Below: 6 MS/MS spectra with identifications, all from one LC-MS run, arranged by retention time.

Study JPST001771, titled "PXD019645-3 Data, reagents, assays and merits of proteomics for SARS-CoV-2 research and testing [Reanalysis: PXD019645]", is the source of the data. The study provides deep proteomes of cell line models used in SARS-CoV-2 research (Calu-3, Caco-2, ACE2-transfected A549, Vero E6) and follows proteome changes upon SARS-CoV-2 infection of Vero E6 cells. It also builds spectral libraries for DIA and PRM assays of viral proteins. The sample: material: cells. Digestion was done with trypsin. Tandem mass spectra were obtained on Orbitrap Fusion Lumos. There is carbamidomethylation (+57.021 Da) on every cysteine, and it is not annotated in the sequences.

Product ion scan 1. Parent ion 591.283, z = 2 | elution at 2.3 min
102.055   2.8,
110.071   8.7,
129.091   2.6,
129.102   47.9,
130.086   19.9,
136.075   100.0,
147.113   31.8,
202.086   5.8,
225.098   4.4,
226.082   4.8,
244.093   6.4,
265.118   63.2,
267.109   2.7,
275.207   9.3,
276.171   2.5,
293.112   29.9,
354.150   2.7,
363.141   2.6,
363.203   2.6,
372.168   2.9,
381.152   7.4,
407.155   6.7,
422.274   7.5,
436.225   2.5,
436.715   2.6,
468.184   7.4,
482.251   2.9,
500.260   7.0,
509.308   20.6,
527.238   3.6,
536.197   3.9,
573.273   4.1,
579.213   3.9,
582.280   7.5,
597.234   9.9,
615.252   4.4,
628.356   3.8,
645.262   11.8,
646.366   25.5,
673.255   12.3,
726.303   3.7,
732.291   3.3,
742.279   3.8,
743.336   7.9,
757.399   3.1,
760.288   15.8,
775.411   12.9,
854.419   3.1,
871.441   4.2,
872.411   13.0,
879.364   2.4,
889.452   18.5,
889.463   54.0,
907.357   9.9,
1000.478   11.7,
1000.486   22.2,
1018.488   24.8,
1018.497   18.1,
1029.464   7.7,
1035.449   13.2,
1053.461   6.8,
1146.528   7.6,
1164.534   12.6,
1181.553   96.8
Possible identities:
#1 YENEHSFKK: 99%
Chemical formula: C53H76N14O17; Calculated monoisotopic mass: 1180.5513 Da; Bond coverage: 8 of 8; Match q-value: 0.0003
Annotated peaks:
| m/z | ion |
|---|---|
| 136.075 | imm(Y) |
| 1181.553 | precursor |
| 265.118 | a(2) |
| 129.102 | y(1)-H2O |
| 147.113 | y(1) |
| 293.112 | b(2) |
| 646.366 | y(5) |
| 1000.486 | y(8)-H2O |
| 509.308 | y(4) |
| 130.086 | y(1)-NH3 |
| 889.452 | y(7) |
| 1018.497 | y(8) |
| 760.288 | b(6) |
| 1035.449 | b(8) |
| 775.411 | y(6) |
| 673.255 | b(5) |
| 645.262 | a(5) |
| 907.357 | b(7) |
| 275.207 | y(2) |
| 110.071 | imm(H) |
| 582.280 | precursor-H2O(2+) |
| 422.274 | y(3) |
| 468.184 | NEHS internal |
| 381.152 | NEH internal |
| 500.260 | HSFK internal |
| 407.155 | b(3) |
| 244.093 | EN internal |
| 226.082 | EN-H2O internal |
| 225.098 | HS internal |
| 871.441 | y(7)-H2O |
| 536.197 | b(4) |
| 742.279 | b(6)-H2O |
| 628.356 | y(5)-H2O |
| 732.291 | a(6) |
| 757.399 | y(6)-H2O |
| 372.168 | HSF internal |
| 102.055 | imm(E) |
| 267.109 | EH internal |
| 436.715 | y(7)-NH3(2+) |
| 363.203 | SFK internal |
| 363.141 | NEH-H2O internal |
| 276.171 | FK internal |
| 436.225 | y(7)-H2O(2+) |
| 879.364 | a(7) |

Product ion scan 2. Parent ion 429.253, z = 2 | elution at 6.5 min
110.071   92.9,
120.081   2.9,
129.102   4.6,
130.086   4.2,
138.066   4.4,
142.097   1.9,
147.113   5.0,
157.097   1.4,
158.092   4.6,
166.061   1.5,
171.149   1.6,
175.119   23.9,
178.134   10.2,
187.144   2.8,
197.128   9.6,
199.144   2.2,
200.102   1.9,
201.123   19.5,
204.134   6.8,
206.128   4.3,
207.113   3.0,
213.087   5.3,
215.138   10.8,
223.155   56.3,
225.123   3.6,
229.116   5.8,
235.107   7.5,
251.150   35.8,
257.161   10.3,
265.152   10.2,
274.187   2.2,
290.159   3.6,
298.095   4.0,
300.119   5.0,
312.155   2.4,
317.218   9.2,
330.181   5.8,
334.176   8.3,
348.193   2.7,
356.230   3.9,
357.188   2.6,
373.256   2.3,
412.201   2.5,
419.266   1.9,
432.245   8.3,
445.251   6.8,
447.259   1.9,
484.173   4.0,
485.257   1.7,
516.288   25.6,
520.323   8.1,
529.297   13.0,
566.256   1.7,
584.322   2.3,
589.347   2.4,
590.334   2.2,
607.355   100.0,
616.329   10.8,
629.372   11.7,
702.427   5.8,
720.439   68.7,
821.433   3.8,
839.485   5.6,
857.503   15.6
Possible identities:
#1 HLSFVVR: 99%
Chemical formula: C40H64N12O9; Calculated monoisotopic mass: 856.4919 Da; Bond coverage: 6 of 6; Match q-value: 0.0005
Annotated peaks:
| m/z | ion |
|---|---|
| 607.355 | y(5) |
| 110.071 | imm(H) |
| 720.439 | y(6) |
| 223.155 | a(2) |
| 251.150 | b(2) |
| 175.119 | y(1) |
| 201.123 | LS internal |
| 857.503 | precursor |
| 257.161 | y(2)-NH3 |
| 334.176 | SFV internal |
| 520.323 | y(4) |
| 235.107 | SF internal |
| 330.181 | LSF-H2O internal |
| 702.427 | y(6)-H2O |
| 158.092 | y(1)-NH3 |
| 356.230 | y(3)-NH3 |
| 207.113 | SF-CO internal |
| 120.081 | imm(F) |
| 348.193 | LSF internal |
| 589.347 | y(5)-H2O |
| 373.256 | y(3) |
| 584.322 | b(5) |
| 274.187 | y(2) |
| 199.144 | VV internal |
| 590.334 | y(5)-NH3 |
| 447.259 | LSFV internal |
| 171.149 | VV-CO internal |

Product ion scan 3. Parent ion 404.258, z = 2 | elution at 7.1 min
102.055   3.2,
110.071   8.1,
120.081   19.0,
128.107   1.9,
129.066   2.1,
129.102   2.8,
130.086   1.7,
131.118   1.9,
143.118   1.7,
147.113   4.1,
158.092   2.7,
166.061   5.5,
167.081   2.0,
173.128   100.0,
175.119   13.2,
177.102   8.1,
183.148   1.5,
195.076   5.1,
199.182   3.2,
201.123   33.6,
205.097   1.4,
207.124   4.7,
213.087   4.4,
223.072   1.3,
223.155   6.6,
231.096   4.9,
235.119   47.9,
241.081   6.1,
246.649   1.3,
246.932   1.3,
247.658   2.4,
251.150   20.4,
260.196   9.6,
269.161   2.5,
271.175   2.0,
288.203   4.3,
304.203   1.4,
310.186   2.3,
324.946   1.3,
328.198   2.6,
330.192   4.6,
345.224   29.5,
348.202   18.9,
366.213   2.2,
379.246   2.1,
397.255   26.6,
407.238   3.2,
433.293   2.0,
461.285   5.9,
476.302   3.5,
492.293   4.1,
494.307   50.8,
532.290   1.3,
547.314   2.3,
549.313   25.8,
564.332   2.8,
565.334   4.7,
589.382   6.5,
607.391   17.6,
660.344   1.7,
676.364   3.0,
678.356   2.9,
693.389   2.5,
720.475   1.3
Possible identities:
#1 SLLPHLK: 99%
Chemical formula: C38H66N10O9; Calculated monoisotopic mass: 806.5014 Da; Bond coverage: 6 of 6; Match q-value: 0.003
Annotated peaks:
| m/z | ion |
|---|---|
| 173.128 | a(2) |
| 494.307 | y(4) |
| 235.119 | PH internal |
| 201.123 | b(2) |
| 397.255 | y(3) |
| 251.150 | HL internal |
| 348.202 | LPH internal |
| 607.391 | y(5) |
| 260.196 | y(2) |
| 110.071 | imm(H) |
| 223.155 | HL-CO internal |
| 461.285 | LLPH internal |
| 207.124 | PH-CO internal |
| 147.113 | y(1) |
| 129.102 | y(1)-H2O |
| 247.658 | y(4)(2+) |
| 379.246 | y(3)-H2O |
| 130.086 | y(1)-NH3 |
| 304.203 | y(5)(2+) |
| 720.475 | y(6) |

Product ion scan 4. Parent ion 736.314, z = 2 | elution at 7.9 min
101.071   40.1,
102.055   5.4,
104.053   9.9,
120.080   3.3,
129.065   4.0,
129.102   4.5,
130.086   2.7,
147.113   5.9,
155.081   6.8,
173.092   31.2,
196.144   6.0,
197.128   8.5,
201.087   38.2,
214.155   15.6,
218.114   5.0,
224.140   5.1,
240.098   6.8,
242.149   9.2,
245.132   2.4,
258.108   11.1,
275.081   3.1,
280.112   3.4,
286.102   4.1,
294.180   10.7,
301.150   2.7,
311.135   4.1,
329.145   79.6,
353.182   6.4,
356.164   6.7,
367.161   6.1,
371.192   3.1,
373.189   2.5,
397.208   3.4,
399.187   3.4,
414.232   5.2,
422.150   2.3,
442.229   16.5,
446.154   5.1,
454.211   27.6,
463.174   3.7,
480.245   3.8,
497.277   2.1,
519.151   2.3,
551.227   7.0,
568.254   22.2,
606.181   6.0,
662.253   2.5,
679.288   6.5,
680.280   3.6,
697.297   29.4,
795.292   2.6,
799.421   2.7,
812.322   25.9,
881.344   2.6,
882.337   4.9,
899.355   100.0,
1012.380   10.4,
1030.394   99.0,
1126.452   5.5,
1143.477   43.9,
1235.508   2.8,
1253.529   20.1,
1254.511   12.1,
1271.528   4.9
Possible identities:
#1 AEQLMSDENCFK: 99%
Chemical formula: C60H94N16O23S2; Calculated monoisotopic mass: 1470.6119 Da; Bond coverage: 10 of 11; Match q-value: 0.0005
Annotated peaks:
| m/z | ion |
|---|---|
| 899.355 | y(7) |
| 1030.394 | y(8) |
| 329.145 | b(3) |
| 1143.477 | y(9) |
| 101.071 | imm(Q) |
| 201.087 | b(2) |
| 173.092 | a(2) |
| 697.297 | y(5) |
| 454.211 | y(3) |
| 812.322 | y(6) |
| 568.254 | y(4) |
| 1253.529 | y(10)-H2O |
| 442.229 | b(4) |
| 214.155 | QL-CO internal |
| 1254.511 | y(10)-NH3 |
| 258.108 | EQ internal |
| 294.180 | y(2) |
| 1012.380 | y(8)-H2O |
| 104.053 | imm(M) |
| 242.149 | QL internal |
| 551.227 | y(4)-NH3 |
| 240.098 | EQ-H2O internal |
| 679.288 | y(5)-H2O |
| 353.182 | EQL-H2O internal |
| 147.113 | y(1) |
| 1126.452 | y(9)-NH3 |
| 102.055 | imm(E) |
| 414.232 | a(4) |
| 446.154 | SDEN internal |
| 1271.528 | y(10) |
| 129.102 | y(1)-H2O |
| 311.135 | b(3)-H2O |
| 120.080 | imm(F) |
| 371.192 | EQL internal |
| 275.081 | NC internal |
| 130.086 | y(1)-NH3 |
| 301.150 | a(3) |
| 881.344 | y(7)-H2O |
| 795.292 | y(6)-NH3 |
| 373.189 | QLM internal |
| 245.132 | LM internal |
| 422.150 | NCF internal |
| 519.151 | DENC internal |

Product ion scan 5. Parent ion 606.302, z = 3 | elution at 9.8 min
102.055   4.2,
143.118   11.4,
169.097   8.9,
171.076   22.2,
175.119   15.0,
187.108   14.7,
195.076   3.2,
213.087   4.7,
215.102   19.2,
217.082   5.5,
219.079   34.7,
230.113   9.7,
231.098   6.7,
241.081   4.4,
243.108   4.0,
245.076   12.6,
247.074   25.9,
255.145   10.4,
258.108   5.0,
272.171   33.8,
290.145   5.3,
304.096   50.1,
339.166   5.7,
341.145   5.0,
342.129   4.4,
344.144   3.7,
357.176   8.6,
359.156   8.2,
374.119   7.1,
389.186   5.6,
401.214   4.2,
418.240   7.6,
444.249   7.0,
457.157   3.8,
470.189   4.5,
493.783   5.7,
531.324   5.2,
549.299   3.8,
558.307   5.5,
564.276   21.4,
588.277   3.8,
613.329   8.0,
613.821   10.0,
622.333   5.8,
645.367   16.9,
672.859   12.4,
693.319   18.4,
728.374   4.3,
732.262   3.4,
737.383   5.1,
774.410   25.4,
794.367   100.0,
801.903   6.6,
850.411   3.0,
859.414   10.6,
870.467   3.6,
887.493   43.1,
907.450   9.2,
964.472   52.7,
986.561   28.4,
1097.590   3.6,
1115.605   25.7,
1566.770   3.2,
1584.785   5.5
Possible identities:
#1 VDEETQEVLENLKDR: 99%
Chemical formula: C75H125N21O31; Calculated monoisotopic mass: 1815.8850 Da; Bond coverage: 14 of 14; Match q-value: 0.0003
Annotated peaks:
| m/z | ion |
|---|---|
| 887.493 | y(7) |
| 986.561 | y(8) |
| 1115.605 | y(9) |
| 774.410 | y(6) |
| 215.102 | b(2) |
| 645.367 | y(5) |
| 175.119 | y(1) |
| 187.108 | a(2) |
| 672.859 | y(11)(2+) |
| 859.414 | y(14)(2+) |
| 613.821 | y(10)-NH3(2+) |
| 357.176 | QEV internal |
| 359.156 | ETQ internal |
| 613.329 | y(10)-H2O(2+) |
| 418.240 | y(3) |
| 374.119 | DEE internal |
| 444.249 | y(7)(2+) |
| 801.903 | y(13)(2+) |
| 622.333 | y(10)(2+) |
| 493.783 | y(8)(2+) |
| 339.166 | QEV-H2O internal |
| 558.307 | y(9)(2+) |
| 1584.785 | y(13)-H2O |
| 290.145 | y(2) |
| 531.324 | y(4) |
| 737.383 | y(12)(2+) |
| 341.145 | ETQ-H2O internal |
| 728.374 | y(12)-H2O(2+) |
| 401.214 | y(3)-NH3 |
| 102.055 | imm(E) |
| 549.299 | y(9)-H2O(2+) |
| 344.144 | b(3) |
| 1097.590 | y(9)-H2O |
| 870.467 | y(7)-NH3 |
| 850.411 | y(14)-H2O(2+) |

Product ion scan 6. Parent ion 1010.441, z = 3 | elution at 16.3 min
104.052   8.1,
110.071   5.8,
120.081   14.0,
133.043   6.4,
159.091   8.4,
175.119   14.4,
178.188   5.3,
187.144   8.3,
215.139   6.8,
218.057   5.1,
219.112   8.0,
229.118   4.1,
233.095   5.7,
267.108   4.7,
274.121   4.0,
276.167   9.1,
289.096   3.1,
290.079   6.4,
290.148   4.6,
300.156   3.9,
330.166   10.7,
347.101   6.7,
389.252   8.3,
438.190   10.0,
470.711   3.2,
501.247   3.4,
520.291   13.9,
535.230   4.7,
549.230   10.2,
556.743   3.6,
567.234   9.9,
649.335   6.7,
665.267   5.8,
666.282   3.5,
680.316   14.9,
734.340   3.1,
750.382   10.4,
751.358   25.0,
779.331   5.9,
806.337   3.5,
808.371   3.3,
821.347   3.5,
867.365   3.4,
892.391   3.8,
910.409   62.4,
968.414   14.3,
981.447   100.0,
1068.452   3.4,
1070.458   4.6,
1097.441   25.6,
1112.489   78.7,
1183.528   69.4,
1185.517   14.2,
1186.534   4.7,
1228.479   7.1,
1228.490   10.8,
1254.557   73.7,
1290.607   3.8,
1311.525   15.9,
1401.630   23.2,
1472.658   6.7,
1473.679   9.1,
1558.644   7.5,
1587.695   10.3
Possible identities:
#1 WNHELAGCEMTLDAFAAMACTEMLTR: 99%
Chemical formula: C127H197N35O41S5; Calculated monoisotopic mass: 3028.3010 Da; Bond coverage: 23 of 25; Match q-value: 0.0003
Annotated peaks:
| m/z | ion |
|---|---|
| 981.447 | y(8) |
| 1112.489 | y(9) |
| 1254.557 | y(11) |
| 1183.528 | y(10) |
| 910.409 | y(7) |
| 1097.441 | b(9) |
| 751.358 | b(6) |
| 1401.630 | y(12) |
| 1311.525 | b(11)-H2O |
| 680.316 | b(5) |
| 175.119 | y(1) |
| 968.414 | b(8) |
| 120.081 | imm(F) |
| 520.291 | y(4) |
| 1228.490 | b(10) |
| 330.166 | TLD internal |
| 750.382 | y(6) |
| 1587.695 | y(14) |
| 549.230 | b(9)(2+) |
| 438.190 | b(3) |
| 567.234 | b(4) |
| 276.167 | y(2) |
| 159.091 | imm(W) |
| 389.252 | y(3) |
| 187.144 | TL-CO internal |
| 104.052 | imm(M) |
| 219.112 | AF internal |
| 215.139 | TL internal |
| 649.335 | y(5) |
| 1472.658 | y(13) |
| 347.101 | GCE internal |
| 133.043 | imm(C(cam)) |
| 290.079 | CE internal |
| 779.331 | b(13)(2+) |
| 110.071 | imm(H) |
| 665.267 | b(11)(2+) |
| 233.095 | MT internal |
| 267.108 | HE internal |
| 290.148 | AFA internal |
| 229.118 | LD internal |
| 274.121 | AAM internal |
| 300.156 | LDA internal |
| 892.391 | y(7)-H2O |
| 556.743 | y(9)(2+) |
| 806.337 | b(14)-NH3(2+) |
| 808.371 | b(7) |
| 289.096 | AGC internal |
| 734.340 | b(6)-NH3 |